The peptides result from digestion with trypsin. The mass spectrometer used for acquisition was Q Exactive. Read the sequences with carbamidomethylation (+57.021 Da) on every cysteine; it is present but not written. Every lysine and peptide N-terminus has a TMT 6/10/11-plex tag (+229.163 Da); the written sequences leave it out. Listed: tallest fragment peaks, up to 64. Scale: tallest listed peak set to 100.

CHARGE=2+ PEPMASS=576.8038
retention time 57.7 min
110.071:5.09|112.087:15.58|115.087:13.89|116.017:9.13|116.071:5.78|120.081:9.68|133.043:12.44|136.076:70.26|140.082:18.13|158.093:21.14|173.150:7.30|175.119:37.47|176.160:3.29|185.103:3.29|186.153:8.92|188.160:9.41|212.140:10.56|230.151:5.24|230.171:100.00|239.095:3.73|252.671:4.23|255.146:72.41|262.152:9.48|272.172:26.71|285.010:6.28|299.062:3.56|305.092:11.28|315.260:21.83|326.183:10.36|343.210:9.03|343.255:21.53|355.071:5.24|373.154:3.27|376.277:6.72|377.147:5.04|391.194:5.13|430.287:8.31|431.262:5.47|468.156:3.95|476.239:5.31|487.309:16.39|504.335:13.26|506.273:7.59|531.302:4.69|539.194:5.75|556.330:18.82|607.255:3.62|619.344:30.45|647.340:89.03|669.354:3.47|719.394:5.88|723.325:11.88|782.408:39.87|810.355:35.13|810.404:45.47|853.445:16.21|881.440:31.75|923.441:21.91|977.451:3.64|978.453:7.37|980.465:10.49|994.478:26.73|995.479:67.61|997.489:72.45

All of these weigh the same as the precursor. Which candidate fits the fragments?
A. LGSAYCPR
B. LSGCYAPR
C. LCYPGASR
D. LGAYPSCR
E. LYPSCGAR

It is B, LSGCYAPR.

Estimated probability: 99%
Annotation: y1 at 175.119; y2 at 272.172; y3 at 343.210; y4 at 506.273; y6 at 723.325; y7 at 810.355; b1 at 343.255; b2 at 430.287; b3 at 487.309; b4 at 647.340; b5 at 810.404; b6 at 881.440; y1-NH3 at 158.093; y2-NH3 at 255.146; y3-NH3 at 326.183; a1 at 315.260; a4 at 619.344; a5 at 782.408; a6 at 853.445; internal-SGC at 305.092; internal-SGCY at 468.156; R-NH3 immonium at 112.087; C(cam) immonium at 133.043; Y immonium at 136.076; whole tag at 230.171